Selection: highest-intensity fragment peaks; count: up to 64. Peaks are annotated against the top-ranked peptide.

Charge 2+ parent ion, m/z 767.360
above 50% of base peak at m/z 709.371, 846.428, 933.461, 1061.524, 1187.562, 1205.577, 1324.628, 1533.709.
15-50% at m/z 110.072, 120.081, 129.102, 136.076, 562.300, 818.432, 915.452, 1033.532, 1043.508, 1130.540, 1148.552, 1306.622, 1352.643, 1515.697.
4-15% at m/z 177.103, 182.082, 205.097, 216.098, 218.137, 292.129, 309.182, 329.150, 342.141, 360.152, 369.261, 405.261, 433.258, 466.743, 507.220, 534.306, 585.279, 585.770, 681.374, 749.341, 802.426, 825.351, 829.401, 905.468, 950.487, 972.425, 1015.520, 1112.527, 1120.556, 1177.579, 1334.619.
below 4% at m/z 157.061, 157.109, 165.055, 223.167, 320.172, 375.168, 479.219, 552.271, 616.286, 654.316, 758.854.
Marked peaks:
y1 182.082
y2 329.150
y7 825.351
y8 972.425
b2 320.172
b3 433.258
b4 562.300
b5 709.371
b6 846.428
b7 933.461
b8 1061.524
b9 1148.552
b10 1205.577
b11 1352.643
b6-17 829.401
b7-18 915.452
b8-18 1043.508
b9-18 1130.540
b10-18 1187.562
a3 405.261
a4 534.306
a5 681.374
a6 818.432
a7 905.468
a9 1120.556
a10 1177.579
p-17^2 758.854
p 1533.709
internal-GF-28 177.103
internal-GF 205.097
internal-SQ 216.098
internal-SGF 292.129
internal-SQSG 360.152
imm(H) 110.072
imm(F) 120.081
imm(Y) 136.076
Best hit: RYIEFHSQSGFY
Confidence: 99%
Close rivals: none found
Modified residues: none
Chemical formula: C72H96N18O20
Bond coverage: 10 of 11
From protein: Nucleolar protein 10 (NOL10, Q9BSC4)
Location: 117-128
Neutral mass: 1532.705 Da

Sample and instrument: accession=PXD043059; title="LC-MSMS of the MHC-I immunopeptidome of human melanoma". The biological source of the sample is Homo sapiens. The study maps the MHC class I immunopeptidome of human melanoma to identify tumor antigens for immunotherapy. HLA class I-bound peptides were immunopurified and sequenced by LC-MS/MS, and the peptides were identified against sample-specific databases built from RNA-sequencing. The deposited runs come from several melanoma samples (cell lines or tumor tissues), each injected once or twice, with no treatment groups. Sample conditions: extract: MHC class I immunoprecipitated peptides. The peptides were not produced by a protease digestion step. Acquisition was done on orbitrap.